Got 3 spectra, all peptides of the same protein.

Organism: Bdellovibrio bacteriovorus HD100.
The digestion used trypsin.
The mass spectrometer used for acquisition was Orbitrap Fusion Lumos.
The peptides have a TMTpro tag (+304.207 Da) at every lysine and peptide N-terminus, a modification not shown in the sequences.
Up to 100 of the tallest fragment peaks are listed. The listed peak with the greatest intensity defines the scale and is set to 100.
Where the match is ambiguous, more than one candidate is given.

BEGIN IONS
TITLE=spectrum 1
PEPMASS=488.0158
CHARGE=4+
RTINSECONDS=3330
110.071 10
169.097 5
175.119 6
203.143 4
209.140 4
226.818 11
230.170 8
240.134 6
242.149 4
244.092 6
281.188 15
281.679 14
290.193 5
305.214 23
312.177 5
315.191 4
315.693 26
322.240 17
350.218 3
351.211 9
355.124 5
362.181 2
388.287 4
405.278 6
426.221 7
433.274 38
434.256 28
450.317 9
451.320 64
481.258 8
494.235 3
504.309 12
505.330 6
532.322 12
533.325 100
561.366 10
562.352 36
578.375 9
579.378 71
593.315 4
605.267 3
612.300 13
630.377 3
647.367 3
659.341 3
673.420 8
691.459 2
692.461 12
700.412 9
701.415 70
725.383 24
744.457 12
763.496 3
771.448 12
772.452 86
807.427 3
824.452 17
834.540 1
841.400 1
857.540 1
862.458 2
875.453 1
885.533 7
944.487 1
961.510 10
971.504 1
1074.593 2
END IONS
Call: QAQDQLHVLWNHR, 0.99
Fragment assignments:
H immonium 110.071
y1 175.119
whole tag 305.214
y2 312.177
a1 405.278
y3 426.221
b1 433.274
y7^2+ 481.258
b2 504.309
y9-NH3^2+ 593.315
y4 612.300
y10^2+ 659.341
y5 725.383
y6-NH3 807.427
y6 824.452
b5 875.453
y7-NH3 944.487
y7 961.510
b6-NH3 971.504
y8 1074.593
Further peaks fit a co-eluting peptide: EVPAAIQK [z=3] - y1 451.320, b2 533.325, y2 579.378, b3 630.377, y3 692.461, b4 701.415, y4 763.496, b5 772.452, y5 834.540, b6 885.533

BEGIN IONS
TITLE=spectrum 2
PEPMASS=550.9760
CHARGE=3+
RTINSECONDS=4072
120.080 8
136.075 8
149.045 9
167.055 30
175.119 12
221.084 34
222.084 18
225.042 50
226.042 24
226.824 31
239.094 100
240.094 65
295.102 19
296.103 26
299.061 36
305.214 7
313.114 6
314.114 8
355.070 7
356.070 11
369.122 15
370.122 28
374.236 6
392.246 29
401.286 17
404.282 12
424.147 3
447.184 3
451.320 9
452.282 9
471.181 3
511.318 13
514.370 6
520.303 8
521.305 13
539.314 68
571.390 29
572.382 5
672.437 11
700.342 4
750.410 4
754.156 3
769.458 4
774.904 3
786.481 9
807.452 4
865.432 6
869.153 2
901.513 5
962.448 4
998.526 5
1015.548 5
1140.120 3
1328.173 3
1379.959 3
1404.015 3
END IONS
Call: SFPNDNTGIILR, 0.99
Fragment assignments:
F immonium 120.080
y1 175.119
whole tag 305.214
b1 392.246
y3 401.286
a2 511.318
y4 514.370
b2-H2O 521.305
b2 539.314
y5 571.390
y6 672.437
b4 750.410
y7-NH3 769.458
y7 786.481
b5 865.432
y8 901.513
b6-NH3 962.448
y9-NH3 998.526
y9 1015.548

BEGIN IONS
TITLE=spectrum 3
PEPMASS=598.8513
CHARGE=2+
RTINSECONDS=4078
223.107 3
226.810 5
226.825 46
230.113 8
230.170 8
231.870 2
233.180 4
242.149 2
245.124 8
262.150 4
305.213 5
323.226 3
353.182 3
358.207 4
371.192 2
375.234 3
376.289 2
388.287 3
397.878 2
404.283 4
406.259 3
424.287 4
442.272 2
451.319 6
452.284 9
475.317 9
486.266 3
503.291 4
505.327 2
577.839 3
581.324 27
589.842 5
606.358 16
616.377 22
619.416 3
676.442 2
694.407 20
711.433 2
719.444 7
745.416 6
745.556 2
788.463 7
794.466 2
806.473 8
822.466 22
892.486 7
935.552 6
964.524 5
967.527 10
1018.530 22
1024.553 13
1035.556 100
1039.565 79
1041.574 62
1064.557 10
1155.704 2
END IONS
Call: FELQLSR, 0.99
Fragment assignments:
y2-NH3 245.124
y2 262.150
whole tag 305.213
ELQ-H2O internal 353.182
y3-NH3 358.207
ELQ internal 371.192
y3 375.234
a1 424.287
b1 452.284
y4-NH3 486.266
y4 503.291
b2 581.324
parent-H2O^2+ 589.842
y5 616.377
b3 694.407
y6 745.416
a4 794.466
b4 822.466
b5 935.552

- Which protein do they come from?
  FecR protein domain-containing protein (Bd3031, Q6MIW4).

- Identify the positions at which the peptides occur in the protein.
  SFPNDNTGIILR (127-138), FELQLSR (654-660), QAQDQLHVLWNHR (827-839).

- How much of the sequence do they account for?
  32 of its 1000 residues (3%).